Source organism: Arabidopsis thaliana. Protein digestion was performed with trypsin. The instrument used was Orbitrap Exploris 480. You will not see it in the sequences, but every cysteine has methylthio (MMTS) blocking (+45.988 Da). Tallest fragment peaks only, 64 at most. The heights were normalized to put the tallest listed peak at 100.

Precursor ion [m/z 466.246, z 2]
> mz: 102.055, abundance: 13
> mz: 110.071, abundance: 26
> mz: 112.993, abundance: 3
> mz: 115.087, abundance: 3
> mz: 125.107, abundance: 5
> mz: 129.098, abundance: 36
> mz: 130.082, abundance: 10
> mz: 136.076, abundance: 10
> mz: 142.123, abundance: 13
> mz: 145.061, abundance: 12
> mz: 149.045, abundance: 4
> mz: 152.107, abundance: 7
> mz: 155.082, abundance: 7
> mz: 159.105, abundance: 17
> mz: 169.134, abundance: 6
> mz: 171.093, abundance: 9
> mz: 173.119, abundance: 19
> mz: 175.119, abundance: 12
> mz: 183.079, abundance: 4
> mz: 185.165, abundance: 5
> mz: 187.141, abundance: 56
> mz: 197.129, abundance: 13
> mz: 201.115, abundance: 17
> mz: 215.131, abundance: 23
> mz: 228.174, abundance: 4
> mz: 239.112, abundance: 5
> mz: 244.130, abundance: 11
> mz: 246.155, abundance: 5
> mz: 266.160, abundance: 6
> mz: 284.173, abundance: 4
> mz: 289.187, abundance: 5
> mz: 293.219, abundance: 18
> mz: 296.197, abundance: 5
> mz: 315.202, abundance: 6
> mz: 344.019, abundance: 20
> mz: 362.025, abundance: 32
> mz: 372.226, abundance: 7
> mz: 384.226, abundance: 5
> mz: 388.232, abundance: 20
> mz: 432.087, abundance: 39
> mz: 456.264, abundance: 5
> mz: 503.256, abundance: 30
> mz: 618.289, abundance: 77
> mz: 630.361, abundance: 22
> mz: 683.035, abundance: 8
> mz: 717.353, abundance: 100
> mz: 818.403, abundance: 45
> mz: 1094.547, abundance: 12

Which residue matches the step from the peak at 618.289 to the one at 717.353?
The step is 99.064; valine (V) has residue mass 99.068 and matches it.

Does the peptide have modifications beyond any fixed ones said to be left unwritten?
Modifications to report: none.

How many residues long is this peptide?
Peptide length = 9 residues.

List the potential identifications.
LTVDDAAAR [0.99]

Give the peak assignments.
175.119 = y1+; 187.141 = a2+; 197.129 = b2-H2O+; 246.155 = y2+; 296.197 = b3-H2O+; 388.232 = y4+; 503.256 = y5+; 618.289 = y6+; 717.353 = y7+; 818.403 = y8+

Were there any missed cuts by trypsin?
Count: 0.

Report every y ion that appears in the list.
y1, y2, y4, y5, y6, y7 and y8.